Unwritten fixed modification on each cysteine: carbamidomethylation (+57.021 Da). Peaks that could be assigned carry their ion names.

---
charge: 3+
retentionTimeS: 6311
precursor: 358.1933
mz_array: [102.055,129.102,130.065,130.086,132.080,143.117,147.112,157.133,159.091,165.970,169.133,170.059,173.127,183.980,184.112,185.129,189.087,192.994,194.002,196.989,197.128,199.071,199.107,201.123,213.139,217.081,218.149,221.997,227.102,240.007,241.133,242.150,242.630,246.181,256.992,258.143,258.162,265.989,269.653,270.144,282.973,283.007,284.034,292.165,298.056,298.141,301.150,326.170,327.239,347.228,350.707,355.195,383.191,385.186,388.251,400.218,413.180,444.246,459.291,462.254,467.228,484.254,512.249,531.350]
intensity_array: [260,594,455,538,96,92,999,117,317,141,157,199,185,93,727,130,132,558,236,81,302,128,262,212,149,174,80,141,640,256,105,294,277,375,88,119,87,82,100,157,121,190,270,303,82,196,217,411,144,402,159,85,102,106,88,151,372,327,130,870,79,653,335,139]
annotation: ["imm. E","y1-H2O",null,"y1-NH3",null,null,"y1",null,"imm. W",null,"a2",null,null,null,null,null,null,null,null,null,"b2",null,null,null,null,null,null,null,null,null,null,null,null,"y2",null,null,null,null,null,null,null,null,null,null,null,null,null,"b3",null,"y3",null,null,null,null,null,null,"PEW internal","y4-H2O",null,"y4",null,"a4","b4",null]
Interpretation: VPEWVDTVK
Confidence: firm, 99%
Modified residues: none
Elemental formula: C50H77N11O15
Monoisotopic mass: 1071.5601 Da
Precursor mass error: -1.9 ppm
Explained intensity: 43%
Backbone bonds with an ion: 7 of 8
Order taken from the database: V1-P2

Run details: Species of origin: Homo sapiens. Recorded for this sample: material: colorectal tissue, microdissected cells (FFPE); clinical group: normal mucosa. The digesting enzyme was trypsin. Method used for fragmentation: HCD.